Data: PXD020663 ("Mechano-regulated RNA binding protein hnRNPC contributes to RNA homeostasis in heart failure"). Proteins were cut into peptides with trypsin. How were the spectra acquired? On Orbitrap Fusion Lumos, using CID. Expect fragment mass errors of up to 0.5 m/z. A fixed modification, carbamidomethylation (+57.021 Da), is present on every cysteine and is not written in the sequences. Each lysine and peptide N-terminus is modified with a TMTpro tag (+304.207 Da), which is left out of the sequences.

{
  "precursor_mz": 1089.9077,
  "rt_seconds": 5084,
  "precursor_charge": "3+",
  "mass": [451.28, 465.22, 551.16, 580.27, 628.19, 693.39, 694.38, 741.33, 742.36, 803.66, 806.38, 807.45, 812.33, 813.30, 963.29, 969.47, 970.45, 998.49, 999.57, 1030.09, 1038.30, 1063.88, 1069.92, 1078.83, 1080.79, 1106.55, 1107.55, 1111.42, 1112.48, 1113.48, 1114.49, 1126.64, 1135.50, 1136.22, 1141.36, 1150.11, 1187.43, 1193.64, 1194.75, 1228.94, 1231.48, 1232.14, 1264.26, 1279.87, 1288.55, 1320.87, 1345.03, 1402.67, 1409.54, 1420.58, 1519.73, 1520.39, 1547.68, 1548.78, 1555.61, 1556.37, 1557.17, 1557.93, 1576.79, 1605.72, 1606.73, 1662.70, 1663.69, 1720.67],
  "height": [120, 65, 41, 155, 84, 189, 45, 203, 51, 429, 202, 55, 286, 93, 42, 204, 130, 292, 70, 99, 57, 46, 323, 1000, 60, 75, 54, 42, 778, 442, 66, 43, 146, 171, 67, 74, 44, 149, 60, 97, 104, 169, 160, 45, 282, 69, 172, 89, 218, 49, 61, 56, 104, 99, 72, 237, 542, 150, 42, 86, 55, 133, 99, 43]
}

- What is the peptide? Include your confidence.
  * CYLAWNPPLQDGGANISHYIIEK (confidence 0.99)

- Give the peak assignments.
  1078.83 = y17++ | 1112.48 = b6 | 1113.48 = b6 iso1 | 803.66 = y12++ | 998.49 = b5 | 812.33 = b4 | 1288.55 = b8-H2O or b20++ | 1409.54 = b22++ | 969.47 = y5 | 741.33 = b3 | 806.38 = y4 | 693.39 = y3 | 1345.03 = b21++ | 1264.26 = y20++ | 580.27 = y2 | 1193.64 = y7 | 1135.50 = y18++ | 1662.70 = b11 | 451.28 = y1 | 1231.48 = b19++ | 1547.68 = b10 | 1030.09 = y16++ | 1663.69 = b11 iso1 | 1228.94 = y19++ | 813.30 = b4 iso1 | 1605.72 = y12 | 628.19 = b2 | 1106.55 = y6 | 1150.11 = b18++ | 999.57 = b5 iso1 | 1320.87 = y21++ | 465.22 = b1 | 1519.73 = a10 | 1194.75 = y7 iso1 | 1606.73 = y12 iso1 | 807.45 = y4 iso1 | 1107.55 = y6 iso1 | 742.36 = b3 iso1 | 694.38 = y3 iso1 | 1126.64 = y18-H2O++